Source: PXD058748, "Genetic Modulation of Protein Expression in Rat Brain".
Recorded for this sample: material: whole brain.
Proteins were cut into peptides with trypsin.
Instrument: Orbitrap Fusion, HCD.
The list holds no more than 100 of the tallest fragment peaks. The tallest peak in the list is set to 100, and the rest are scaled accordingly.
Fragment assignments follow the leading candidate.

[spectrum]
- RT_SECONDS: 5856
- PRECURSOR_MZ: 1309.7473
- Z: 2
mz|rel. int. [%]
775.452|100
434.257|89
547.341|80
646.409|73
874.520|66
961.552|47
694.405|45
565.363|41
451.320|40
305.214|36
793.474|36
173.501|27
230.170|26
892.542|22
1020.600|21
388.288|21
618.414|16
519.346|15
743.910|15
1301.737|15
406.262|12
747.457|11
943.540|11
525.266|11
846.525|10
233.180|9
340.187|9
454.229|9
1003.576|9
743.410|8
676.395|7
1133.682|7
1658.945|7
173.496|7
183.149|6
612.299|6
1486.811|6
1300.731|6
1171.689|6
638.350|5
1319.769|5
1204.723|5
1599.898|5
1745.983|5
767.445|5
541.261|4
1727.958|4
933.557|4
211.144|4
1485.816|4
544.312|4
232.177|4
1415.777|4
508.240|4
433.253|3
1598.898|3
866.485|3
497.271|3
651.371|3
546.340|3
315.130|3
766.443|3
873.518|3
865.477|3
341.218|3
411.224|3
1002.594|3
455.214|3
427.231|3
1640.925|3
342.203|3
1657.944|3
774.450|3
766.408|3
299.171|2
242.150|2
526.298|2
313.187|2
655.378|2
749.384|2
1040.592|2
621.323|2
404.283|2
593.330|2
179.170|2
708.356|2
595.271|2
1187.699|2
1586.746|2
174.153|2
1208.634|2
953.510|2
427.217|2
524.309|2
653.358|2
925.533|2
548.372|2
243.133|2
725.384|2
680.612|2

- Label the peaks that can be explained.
  451.320: y1 +K(tmtpro), 565.363: y2 +N, 694.405: y3 +E, 793.474: y4 +V, 892.542: y5 +V, 1020.600: y6 +Q, 1133.682: y7 +I, 1204.723: y8 +A, 1657.944: y12, 434.257: b1 +(tmtpro)-E, 547.341: b2 +L, 646.409: b3 +V, 775.452: b4 +E, 874.520: b5 +V, 961.552: b6 +S, 1171.689: b8 +PL, 1300.731: b9 +E, 1485.816: b11 +NA, 1598.898: b12 +I, 676.395: y3-H2O, 1002.594: y6-H2O, 1003.576: y6-NH3, 1187.699: y8-NH3, 1301.737: y9-NH3, 651.371: y9-NH3++, 1640.925: y12-NH3, 1727.958: y13-NH3, 943.540: b6-H2O, 1040.592: b7-H2O, 406.262: a1, 519.346: a2, 618.414: a3, 747.457: a4, 846.525: a5, 933.557: a6, 183.149: int(PL-CO), 211.144: int(PL), 242.150: int(IQ), 243.133: int(LE), 299.171: int(NAI), 313.187: int(AIQ), 315.130: int(ENA), 340.187: int(PLE), 341.218: int(IQV), 342.203: int(LVE), 427.217: int(SPLE), 427.231: int(NAIQ), 454.229: int(PLEN), 525.266: int(PLENA), 638.350: int(PLENAI), 305.214: intact tag, 1486.811: b11 M+1, 1599.898: b12 M+1

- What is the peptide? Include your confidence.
  - (tmtpro)-ELVEVSPLENAIQVVENK(tmtpro) 0.99

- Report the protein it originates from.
  Dedicator of cyto-kinesis 3 (Dock3, F1M4N6), residues 1500 to 1517.

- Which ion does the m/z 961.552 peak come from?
  mz=961.552; ion=b6; description=the first 6 residues (ELVEVS), charge 1+

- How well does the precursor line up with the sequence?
  The calculated m/z comes out at 1309.7485, for an error of -0.9 ppm.